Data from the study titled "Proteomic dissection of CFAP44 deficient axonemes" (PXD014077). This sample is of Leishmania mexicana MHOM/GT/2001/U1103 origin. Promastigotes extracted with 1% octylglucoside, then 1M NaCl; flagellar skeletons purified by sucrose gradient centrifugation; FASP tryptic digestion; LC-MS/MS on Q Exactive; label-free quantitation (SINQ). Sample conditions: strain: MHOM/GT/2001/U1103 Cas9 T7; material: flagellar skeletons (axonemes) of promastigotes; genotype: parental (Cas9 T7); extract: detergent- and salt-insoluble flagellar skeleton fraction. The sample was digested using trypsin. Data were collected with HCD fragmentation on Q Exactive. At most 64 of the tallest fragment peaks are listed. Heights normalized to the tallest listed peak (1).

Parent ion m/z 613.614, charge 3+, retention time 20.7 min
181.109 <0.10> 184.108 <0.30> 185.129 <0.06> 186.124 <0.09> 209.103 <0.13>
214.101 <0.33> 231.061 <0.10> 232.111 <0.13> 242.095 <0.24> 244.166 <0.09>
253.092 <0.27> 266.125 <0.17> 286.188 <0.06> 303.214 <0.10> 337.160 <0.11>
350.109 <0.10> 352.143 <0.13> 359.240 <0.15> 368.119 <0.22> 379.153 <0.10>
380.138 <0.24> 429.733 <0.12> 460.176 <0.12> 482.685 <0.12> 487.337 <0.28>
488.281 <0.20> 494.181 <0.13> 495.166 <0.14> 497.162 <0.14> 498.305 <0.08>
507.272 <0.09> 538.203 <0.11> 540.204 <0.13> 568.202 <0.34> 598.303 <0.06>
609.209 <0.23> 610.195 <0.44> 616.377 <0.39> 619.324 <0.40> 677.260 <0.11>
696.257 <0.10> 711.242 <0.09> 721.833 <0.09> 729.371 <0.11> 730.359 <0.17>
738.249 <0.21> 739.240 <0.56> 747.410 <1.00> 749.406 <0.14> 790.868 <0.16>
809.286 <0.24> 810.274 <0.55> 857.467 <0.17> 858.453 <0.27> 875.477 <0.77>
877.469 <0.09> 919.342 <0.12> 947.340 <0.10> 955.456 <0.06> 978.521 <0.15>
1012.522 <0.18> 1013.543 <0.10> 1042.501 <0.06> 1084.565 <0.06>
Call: QMHDDEAHQMEALRK [99%]
Theoretical neutral mass: 1837.8200 Da
Share of listed intensity explained: 67%
Protein match: Trichohyalin-plectin-homology domain-containing protein (LMXM_36_4910, E9ATS5)
Location: 137-151
Taxon: Leishmania mexicana
Assigned peaks: 747.410 -> y(6), 875.477 -> y(7), 739.240 -> b(6)-NH3, 810.274 -> b(7)-NH3, 610.195 -> b(5)-NH3, 616.377 -> y(5), 487.337 -> y(4), 253.092 -> internal HD, 858.453 -> y(7)-NH3, 242.095 -> b(2)-H2O, 380.138 -> b(3)-NH3, 809.286 -> b(7)-H2O, 609.209 -> b(5)-H2O, 368.119 -> internal HDD, 738.249 -> b(6)-H2O, 1012.522 -> y(8), 857.467 -> y(7)-H2O, 266.125 -> internal HQ, 497.162 -> internal HDDE, 495.166 -> b(4)-NH3, 232.111 -> a(2), 209.103 -> internal AH, 494.181 -> b(4)-H2O, 482.685 -> b(8) 2+, 429.733 -> y(7)-NH3 2+, 538.203 -> b(9)-NH3 2+, 337.160 -> internal AHQ, 947.340 -> b(8)-NH3, 379.153 -> b(3)-H2O, 303.214 -> y(2), 231.061 -> internal DD, 181.109 -> internal AH-CO, 721.833 -> y(12) 2+, 185.129 -> internal AL, 286.188 -> y(2)-NH3, 598.303 -> y(10)-NH3 2+